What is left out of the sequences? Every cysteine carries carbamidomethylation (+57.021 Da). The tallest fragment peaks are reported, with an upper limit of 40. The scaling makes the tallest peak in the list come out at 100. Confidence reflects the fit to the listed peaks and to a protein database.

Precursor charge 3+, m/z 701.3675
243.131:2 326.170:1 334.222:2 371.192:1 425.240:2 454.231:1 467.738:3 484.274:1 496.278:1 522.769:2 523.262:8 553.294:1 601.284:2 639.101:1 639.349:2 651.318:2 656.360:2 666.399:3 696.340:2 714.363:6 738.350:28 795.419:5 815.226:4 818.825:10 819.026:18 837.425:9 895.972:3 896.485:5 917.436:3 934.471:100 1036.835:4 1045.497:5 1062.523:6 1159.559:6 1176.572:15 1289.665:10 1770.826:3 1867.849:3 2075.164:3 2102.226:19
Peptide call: IETVAEAVLNQPVSQGGFSR (0.99)
PTMs: none; Calculated mass: 2101.0804 Da; Mass error: +0.1 ppm; Backbone bonds with an ion: 10 of 19; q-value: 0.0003; Organism: Physcomitrium patens
Marked peaks: 243.131 b2; 326.170 y6++; 371.192 internal VAEA; 425.240 b4-H2O; 467.738 y9++; 496.278 b5-H2O; 522.769 y10-H2O++; 523.262 y5; 651.318 y6; 714.363 b7; 738.350 y7; 795.419 b8-H2O; 837.425 y8; 917.436 y9-NH3; 934.471 y9; 1045.497 y10-NH3; 1062.523 y10; 1159.559 y11-NH3; 1176.572 y11; 1289.665 y12

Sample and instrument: The sample under study is from Physcomitrium patens. The digesting enzyme was trypsin. Acquisition instrument: LTQ Orbitrap Velos.